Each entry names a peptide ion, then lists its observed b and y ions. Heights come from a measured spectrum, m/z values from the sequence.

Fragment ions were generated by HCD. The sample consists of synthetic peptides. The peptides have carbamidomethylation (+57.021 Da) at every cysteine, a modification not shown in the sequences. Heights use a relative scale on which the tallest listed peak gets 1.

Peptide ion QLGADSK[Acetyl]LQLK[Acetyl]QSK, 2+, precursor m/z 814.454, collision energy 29
mz 147.113 intensity 0.22 [y1]
mz 234.145 intensity 0.66 [y2]
mz 242.150 intensity 0.63 [b2]
mz 299.171 intensity 0.17 [b3]
mz 362.203 intensity 0.47 [y3]
mz 370.208 intensity 0.14 [b4]
mz 532.309 intensity 0.88 [y4]
mz 645.393 intensity 0.60 [y5]
mz 773.452 intensity 0.66 [y6]
mz 886.536 intensity 1.00 [y7]
mz 1096.600 intensity 0.17 [b10]
mz 1143.673 intensity 0.59 [y9]
mz 1258.700 intensity 0.41 [y10]
mz 1386.759 intensity 0.67 [y12]

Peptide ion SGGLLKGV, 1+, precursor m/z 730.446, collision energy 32
mz 202.082 intensity 0.20 [b3]
mz 303.203 intensity 0.71 [y3]
mz 315.166 intensity 1.00 [b4]
mz 416.287 intensity 0.19 [y4]
mz 428.250 intensity 0.40 [b5]
mz 529.371 intensity 0.02 [y5]
mz 556.345 intensity 0.08 [b6]
mz 586.392 intensity 0.03 [y6]
mz 613.367 intensity 0.21 [b7]
mz 643.414 intensity 0.01 [y7]

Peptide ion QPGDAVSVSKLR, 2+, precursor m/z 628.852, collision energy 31
mz 175.119 intensity 0.15 [y1]
mz 226.119 intensity 0.02 [b2]
mz 288.203 intensity 0.06 [y2]
mz 345.219 intensity 0.03 [y6++]
mz 394.753 intensity 0.04 [y7++]
mz 416.298 intensity 0.05 [y3]
mz 430.272 intensity 0.16 [y8++]
mz 487.785 intensity 0.02 [y9++]
mz 503.330 intensity 0.24 [y4]
mz 516.296 intensity 0.10 [y10++]
mz 564.822 intensity 0.15 [y11++]
mz 602.398 intensity 0.16 [y5]
mz 689.430 intensity 1.00 [y6]
mz 788.499 intensity 0.33 [y7]
mz 859.536 intensity 0.20 [y8]
mz 974.563 intensity 0.02 [y9]
mz 1031.584 intensity 0.21 [y10]
mz 1128.637 intensity 0.02 [y11]

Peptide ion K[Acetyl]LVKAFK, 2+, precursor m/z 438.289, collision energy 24
mz 147.113 intensity 0.48 [y1]
mz 284.197 intensity 0.40 [b2]
mz 294.181 intensity 0.17 [y2]
mz 353.237 intensity 0.02 [y6++]
mz 365.218 intensity 0.22 [y3]
mz 383.265 intensity 0.21 [b3]
mz 493.313 intensity 0.26 [y4]
mz 511.360 intensity 0.05 [b4]
mz 582.397 intensity 0.25 [b5]
mz 592.382 intensity 1.00 [y5]
mz 705.466 intensity 0.34 [y6]
mz 729.466 intensity 0.63 [b6]

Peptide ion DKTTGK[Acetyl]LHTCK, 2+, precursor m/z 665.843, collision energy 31
mz 147.113 intensity 0.14 [y1]
mz 244.129 intensity 0.37 [b2]
mz 307.143 intensity 0.19 [y2]
mz 345.177 intensity 0.18 [b3]
mz 408.191 intensity 0.22 [y3]
mz 446.225 intensity 0.05 [b4]
mz 544.282 intensity 0.27 [y9++]
mz 545.250 intensity 0.26 [y4]
mz 592.790 intensity 0.07 [b10++]
mz 608.329 intensity 0.62 [y10++]
mz 658.334 intensity 0.18 [y5]
mz 786.436 intensity 0.05 [b7]
mz 828.440 intensity 0.06 [y6]
mz 885.461 intensity 0.43 [y7]
mz 923.495 intensity 0.15 [b8]
mz 986.509 intensity 0.70 [y8]
mz 1024.542 intensity 0.12 [b9]
mz 1087.556 intensity 1.00 [y9]
mz 1184.573 intensity 0.14 [b10]

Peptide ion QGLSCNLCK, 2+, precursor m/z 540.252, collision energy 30
mz 147.113 intensity 0.30 [y1]
mz 186.087 intensity 0.15 [b2]
mz 299.171 intensity 0.15 [b3]
mz 307.143 intensity 0.64 [y2]
mz 347.654 intensity 0.07 [y5++]
mz 386.203 intensity 0.04 [b4]
mz 391.170 intensity 0.15 [y6++]
mz 420.228 intensity 0.16 [y3]
mz 447.712 intensity 0.06 [y7++]
mz 534.270 intensity 0.34 [y4]
mz 694.301 intensity 0.51 [y5]
mz 781.333 intensity 1.00 [y6]
mz 894.417 intensity 0.25 [y7]
mz 933.392 intensity 0.03 [b8]
mz 951.439 intensity 0.22 [y8]

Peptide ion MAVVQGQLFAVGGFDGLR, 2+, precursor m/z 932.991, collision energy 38
mz 175.119 intensity 0.37 [y1]
mz 203.085 intensity 0.84 [b2]
mz 302.153 intensity 0.69 [b3]
mz 345.224 intensity 1.00 [y3]
mz 401.222 intensity 0.10 [b4]
mz 460.251 intensity 0.09 [y4]
mz 529.280 intensity 0.03 [b5]
mz 664.341 intensity 0.10 [y6]
mz 721.363 intensity 0.47 [y7]
mz 820.431 intensity 0.23 [y8]
mz 827.444 intensity 0.03 [b8]
mz 891.468 intensity 0.35 [y9]
mz 1038.537 intensity 0.44 [y10]
mz 1151.621 intensity 0.27 [y11]
mz 1279.679 intensity 0.10 [y12]
mz 1336.701 intensity 0.39 [y13]
mz 1464.759 intensity 0.13 [y14]
mz 1563.828 intensity 0.03 [y15]

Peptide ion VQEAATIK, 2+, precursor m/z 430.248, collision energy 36
mz 147.113 intensity 1.00 [y1]
mz 228.134 intensity 0.44 [b2]
mz 252.163 intensity 0.02 [y5++]
mz 260.197 intensity 0.73 [y2]
mz 357.177 intensity 0.04 [b3]
mz 361.245 intensity 0.68 [y3]
mz 428.214 intensity 0.01 [b4]
mz 432.282 intensity 0.43 [y4]
mz 503.319 intensity 0.63 [y5]
mz 632.361 intensity 0.63 [y6]
mz 760.420 intensity 0.19 [y7]

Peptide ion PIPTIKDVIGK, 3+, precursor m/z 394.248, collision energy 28
mz 147.113 intensity 0.06 [y1]
mz 204.134 intensity 0.19 [y2]
mz 211.144 intensity 0.20 [b2]
mz 317.218 intensity 0.07 [y3]
mz 330.208 intensity 0.02 [y6++]
mz 386.750 intensity 0.02 [y7++]
mz 409.245 intensity 0.03 [b4]
mz 416.287 intensity 0.06 [y4]
mz 437.274 intensity 0.09 [y8++]
mz 485.800 intensity 1.00 [y9++]
mz 531.314 intensity 0.15 [y5]
mz 542.342 intensity 0.06 [y10++]
mz 659.409 intensity 0.12 [y6]
mz 772.493 intensity 0.12 [y7]
mz 873.540 intensity 0.11 [y8]

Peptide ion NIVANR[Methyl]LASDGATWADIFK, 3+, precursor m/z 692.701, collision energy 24
mz 228.134 intensity 0.20 [b2]
mz 294.181 intensity 0.01 [y2]
mz 327.203 intensity 0.06 [b3]
mz 398.240 intensity 0.01 [b4]
mz 433.764 intensity 0.02 [b8++]
mz 440.732 intensity 0.03 [y7++]
mz 563.304 intensity 0.03 [b11++]
mz 593.329 intensity 0.04 [y5]
mz 598.823 intensity 0.02 [b12++]
mz 649.347 intensity 0.02 [b13++]
mz 779.409 intensity 0.06 [y6]
mz 839.931 intensity 0.07 [y15++]
mz 875.450 intensity 0.31 [y16++]
mz 880.456 intensity 0.08 [y7]
mz 891.960 intensity 0.22 [b17++]
mz 924.984 intensity 1.00 [y17++]
mz 951.493 intensity 0.02 [y8]
mz 981.526 intensity 0.02 [y18++]
mz 1008.515 intensity 0.05 [y9]
mz 1123.542 intensity 0.02 [y10]
mz 1210.574 intensity 0.04 [y11]